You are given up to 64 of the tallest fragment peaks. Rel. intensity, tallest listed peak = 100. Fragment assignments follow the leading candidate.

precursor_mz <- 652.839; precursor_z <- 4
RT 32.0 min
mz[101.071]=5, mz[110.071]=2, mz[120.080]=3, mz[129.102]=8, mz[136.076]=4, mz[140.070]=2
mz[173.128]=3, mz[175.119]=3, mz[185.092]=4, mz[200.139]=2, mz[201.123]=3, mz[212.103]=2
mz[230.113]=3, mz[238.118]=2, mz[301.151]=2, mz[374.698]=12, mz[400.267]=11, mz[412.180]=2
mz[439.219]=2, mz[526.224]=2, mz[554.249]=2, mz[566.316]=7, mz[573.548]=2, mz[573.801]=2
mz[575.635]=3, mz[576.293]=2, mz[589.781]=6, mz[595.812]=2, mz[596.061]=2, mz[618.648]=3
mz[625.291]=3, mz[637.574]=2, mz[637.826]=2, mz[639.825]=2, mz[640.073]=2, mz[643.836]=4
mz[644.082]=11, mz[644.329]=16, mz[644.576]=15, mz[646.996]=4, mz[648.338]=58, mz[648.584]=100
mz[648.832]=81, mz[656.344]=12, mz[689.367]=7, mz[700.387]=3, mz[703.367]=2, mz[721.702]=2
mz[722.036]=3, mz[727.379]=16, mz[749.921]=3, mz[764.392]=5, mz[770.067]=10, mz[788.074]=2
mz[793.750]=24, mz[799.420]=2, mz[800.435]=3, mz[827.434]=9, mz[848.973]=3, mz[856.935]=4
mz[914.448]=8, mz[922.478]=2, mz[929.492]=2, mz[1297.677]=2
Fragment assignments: y1 +R = 175.119; y6 2+ = 374.698; y7 2+ +E = 439.219; y10 2+ +ATE = 589.781; y12 2+ +VK = 703.367; y14 3+ +RY = 575.635; y15 3+ +E = 618.648; y16 3+ +L = 656.344; y17 3+ +V = 689.367; y18 3+ +N = 727.379; y19 3+ +Q = 770.067; y20 3+ +A = 793.750; y21 3+ +T = 827.434; b2 +QT = 230.113; b3 +A = 301.151; b2-H2O = 212.103; b4-NH3 = 412.180; b5-NH3 = 526.224; b6-NH3 = 625.291; a1 = 101.071; prec-H2O 4+ = 648.338; prec-NH3 4+ = 648.584; internal KA = 200.139; Imm-Y = 136.076; prec-NH3 4+ 13C = 648.832
Proposed sequence: QTAQNVLERYVKATEEARQSMR
Match confidence: confident
Other possibilities: none found
Calculated monoisotopic mass: 2607.3187 Da
Cleavages seen: 13 of 21
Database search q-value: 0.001

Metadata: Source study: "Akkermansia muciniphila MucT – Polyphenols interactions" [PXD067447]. Sample species: Akkermansia muciniphila ATCC BAA-835. Conditions of this sample: strain: MucT (ATCC BAA-835); material: cells; medium: basal medium; treatment: vehicle control; time: 12 h. Enzyme used for proteolysis: trypsin. The spectra come from Orbitrap Exploris 480, and fragmentation was by HCD.